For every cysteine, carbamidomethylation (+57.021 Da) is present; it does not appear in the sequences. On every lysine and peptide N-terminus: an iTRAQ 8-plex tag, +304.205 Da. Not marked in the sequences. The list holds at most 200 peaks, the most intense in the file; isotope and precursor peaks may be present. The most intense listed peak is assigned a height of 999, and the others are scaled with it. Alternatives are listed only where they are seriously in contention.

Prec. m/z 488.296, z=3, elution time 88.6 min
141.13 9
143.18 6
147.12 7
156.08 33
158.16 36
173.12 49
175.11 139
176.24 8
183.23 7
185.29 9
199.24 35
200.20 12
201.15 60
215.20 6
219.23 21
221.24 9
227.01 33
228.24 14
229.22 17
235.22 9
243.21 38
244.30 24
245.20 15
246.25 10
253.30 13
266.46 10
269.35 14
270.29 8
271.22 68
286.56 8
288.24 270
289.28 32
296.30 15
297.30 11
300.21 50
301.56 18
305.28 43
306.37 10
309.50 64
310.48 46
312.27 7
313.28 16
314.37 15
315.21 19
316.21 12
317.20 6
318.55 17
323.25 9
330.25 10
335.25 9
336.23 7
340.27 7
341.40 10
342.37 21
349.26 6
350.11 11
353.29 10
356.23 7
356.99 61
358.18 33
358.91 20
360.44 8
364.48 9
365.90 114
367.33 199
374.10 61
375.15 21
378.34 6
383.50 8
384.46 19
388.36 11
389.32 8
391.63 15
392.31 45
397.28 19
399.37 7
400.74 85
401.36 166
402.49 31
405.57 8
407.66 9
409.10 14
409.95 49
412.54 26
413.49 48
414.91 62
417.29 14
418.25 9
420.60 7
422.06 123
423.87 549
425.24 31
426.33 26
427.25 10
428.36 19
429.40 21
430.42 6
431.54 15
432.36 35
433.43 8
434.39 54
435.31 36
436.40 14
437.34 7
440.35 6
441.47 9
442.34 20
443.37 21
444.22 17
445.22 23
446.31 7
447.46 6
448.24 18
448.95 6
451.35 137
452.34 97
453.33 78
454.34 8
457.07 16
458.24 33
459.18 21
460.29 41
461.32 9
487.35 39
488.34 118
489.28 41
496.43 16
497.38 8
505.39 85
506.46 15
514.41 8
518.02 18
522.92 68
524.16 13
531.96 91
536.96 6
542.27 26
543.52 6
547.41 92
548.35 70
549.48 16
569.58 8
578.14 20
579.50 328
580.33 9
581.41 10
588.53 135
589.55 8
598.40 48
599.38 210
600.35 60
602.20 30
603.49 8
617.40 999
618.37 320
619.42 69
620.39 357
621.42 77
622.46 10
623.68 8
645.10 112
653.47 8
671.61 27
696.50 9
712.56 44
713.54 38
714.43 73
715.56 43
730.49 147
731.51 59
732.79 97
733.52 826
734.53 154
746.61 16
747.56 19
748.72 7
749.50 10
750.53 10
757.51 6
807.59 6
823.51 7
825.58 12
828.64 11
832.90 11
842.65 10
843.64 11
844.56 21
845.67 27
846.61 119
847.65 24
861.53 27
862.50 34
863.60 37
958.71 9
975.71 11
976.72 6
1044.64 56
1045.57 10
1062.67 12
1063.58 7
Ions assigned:
* 175.11 = y1 +R
* 288.24 = y2 +L
* 401.36 = y3 +L
* 617.40 = y5 +ES
* 730.49 = y6 +I
* 365.90 = y6^2
* 392.31 = b1 +S
* 505.39 = b2 +L
* 620.39 = b3 +D
* 733.52 = b4 +L
* 367.33 = b4^2
* 846.61 = b5 +I
* 423.87 = b5^2
* 531.96 = b7^2 +ES
* 588.53 = b8^2 +L
* 645.10 = b9^2 +L
* 158.16 = y1-17
* 271.22 = y2-17
* 599.38 = y5-18
* 1044.64 = b7-18
* 579.50 = b8-18^2
* 402.49 = y3 isotope
* 506.46 = b2 isotope
* 618.37 = y5 isotope
* 621.42 = b3 isotope
* 731.51 = y6 isotope
* 734.53 = b4 isotope
* 847.65 = b5 isotope
* 1045.57 = b7-18 isotope
Sequence: SLDLIESLLR (prob. 99%)
Mods: only the fixed ones; Formula: C58[13C]7H115N16[15N]O20; Theoretical neutral mass: 1461.8709 Da; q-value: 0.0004

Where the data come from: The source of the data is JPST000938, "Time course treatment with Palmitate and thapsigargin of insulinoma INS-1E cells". The sample was prepared from Rattus rattus. Sample details: material: INS-1E insulinoma cells; strain: INS-1E. Protease: trypsin. Instrument: LTQ Orbitrap Velos; fragmentation: CID. Expect fragment mass errors of up to 0.5 m/z.